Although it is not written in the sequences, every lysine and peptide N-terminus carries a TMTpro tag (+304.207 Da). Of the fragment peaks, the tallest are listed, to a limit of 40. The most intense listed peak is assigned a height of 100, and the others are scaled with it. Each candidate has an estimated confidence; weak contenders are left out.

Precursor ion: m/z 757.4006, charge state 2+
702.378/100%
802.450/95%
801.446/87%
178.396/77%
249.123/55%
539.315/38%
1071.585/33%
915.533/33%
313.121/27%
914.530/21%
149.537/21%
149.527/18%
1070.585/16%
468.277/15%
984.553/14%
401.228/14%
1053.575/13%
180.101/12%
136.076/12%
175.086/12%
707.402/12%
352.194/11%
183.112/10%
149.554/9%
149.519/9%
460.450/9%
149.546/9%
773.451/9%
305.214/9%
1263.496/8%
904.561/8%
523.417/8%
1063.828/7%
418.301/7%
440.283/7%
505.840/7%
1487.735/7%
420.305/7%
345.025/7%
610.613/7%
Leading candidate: YAYVLSSLM[+15.9949]F [0.99]
Modifications: oxidation on M9 | Chemical formula: C66[13C]7H109N11[15N]2O19S | Explained intensity: 45% | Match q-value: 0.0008 | From protein: Exosome complex protein LRP1 (LRP1, P38801) | Species: Saccharomyces cerevisiae | Order not fixed by the main ion series: S6-L8, M9-F10
Peak annotations:
* 136.076 = Imm-Y
* 249.123 = y2-64
* 305.214 = tag ion
* 313.121 = y2
* 440.283 = a1
* 468.277 = b1
* 539.315 = b2
* 702.378 = b3
* 773.451 = a4
* 801.446 = b4
* 914.530 = b5
* 1070.585 = b7-18

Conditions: Sampled organism(s): Saccharomyces cerevisiae. Experimental condition: strain: W303; material: cells; genotype: wild type; medium: YEPD (yeast extract, peptone, glucose); method: TMT isobaric labelling. Proteins were subjected to digestion with trypsin. Method used for fragmentation: HCD.